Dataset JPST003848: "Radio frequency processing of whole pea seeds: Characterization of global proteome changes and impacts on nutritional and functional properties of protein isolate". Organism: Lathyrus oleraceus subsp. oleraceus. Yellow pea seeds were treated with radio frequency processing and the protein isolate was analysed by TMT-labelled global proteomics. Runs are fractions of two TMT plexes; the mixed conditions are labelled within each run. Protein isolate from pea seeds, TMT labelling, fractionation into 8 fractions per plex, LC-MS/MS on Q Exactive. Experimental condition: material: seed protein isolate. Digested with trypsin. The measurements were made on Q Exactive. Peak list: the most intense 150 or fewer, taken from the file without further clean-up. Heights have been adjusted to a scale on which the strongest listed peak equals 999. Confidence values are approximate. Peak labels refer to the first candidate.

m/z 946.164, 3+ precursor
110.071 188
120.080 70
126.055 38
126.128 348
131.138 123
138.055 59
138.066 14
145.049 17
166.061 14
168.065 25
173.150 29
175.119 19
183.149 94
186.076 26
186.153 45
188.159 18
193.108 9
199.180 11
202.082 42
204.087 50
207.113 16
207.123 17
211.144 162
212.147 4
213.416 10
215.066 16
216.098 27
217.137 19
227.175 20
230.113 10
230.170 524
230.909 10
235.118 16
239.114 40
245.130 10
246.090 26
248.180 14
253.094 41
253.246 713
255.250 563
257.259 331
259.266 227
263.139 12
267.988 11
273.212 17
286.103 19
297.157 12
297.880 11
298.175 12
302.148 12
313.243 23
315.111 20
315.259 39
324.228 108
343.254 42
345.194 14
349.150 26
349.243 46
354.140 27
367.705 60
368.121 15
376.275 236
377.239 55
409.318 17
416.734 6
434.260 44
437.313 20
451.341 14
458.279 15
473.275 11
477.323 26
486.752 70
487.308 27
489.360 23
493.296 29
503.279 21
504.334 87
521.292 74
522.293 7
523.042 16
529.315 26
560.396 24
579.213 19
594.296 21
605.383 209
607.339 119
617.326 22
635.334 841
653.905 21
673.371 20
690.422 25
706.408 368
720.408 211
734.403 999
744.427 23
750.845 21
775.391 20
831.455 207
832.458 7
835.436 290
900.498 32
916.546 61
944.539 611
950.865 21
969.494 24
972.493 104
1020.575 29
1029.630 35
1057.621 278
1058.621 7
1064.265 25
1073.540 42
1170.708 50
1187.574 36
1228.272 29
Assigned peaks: 376.275 y1 +K[+229.1629]; 504.334 y2 +Q; 605.383 y3 +T; 720.408 y4 +D; 835.436 y5 +D; 972.493 y6 +H; 486.752 y6++; 1073.540 y7 +T; 1187.574 y8 +N; 594.296 y8++; 377.239 b1 +[+229.1629]-F; 434.260 b2 +G; 521.292 b3 +S; 635.334 b4 +N; 734.403 b5 +V; 831.455 b6 +P; 944.539 b7 +L; 1057.621 b8 +L; 1170.708 b9 +L; 487.308 y2-NH3; 503.279 b3-H2O; 617.326 b4-H2O; 349.243 a1; 493.296 a3; 607.339 a4; 706.408 a5; 916.546 a7; 1029.630 a8; 183.149 internal PL-CO; 199.180 internal LL-CO; 202.082 internal SN; 211.144 internal PL; 216.098 internal NT; 217.137 internal LM-CO; 227.175 internal LL; 230.113 internal TQ; 239.114 internal TH; 245.130 internal LM; 246.090 internal MN; 253.094 internal HD; 324.228 internal PLL; 349.150 internal NSF; 354.140 internal THD; 368.121 internal HDD; 437.313 internal PLLL; 110.071 immonium H; 120.080 immonium F; 230.170 whole tag; 126.128 tag reporter; 131.138 tag reporter; 212.147 internal PL isotope; 522.293 b3 isotope; 832.458 b6 isotope; 1058.621 b8 isotope
Ranked matches:
#1 [+229.1629]-FGSNVPLLLMNSFNTHDDTQK[+229.1629] - 99%
Mods: a TMT 6/10/11-plex tag on the N-terminus and a TMT 6/10/11-plex tag on K21
Elemental formula: C120[13C]8H200N30[15N]2O38S
Calculated mass: 2835.4631 Da
Intensity explained: 70%
Bond coverage: 17 of 20
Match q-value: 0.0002
Precursor neutral mass: 2835.470 Da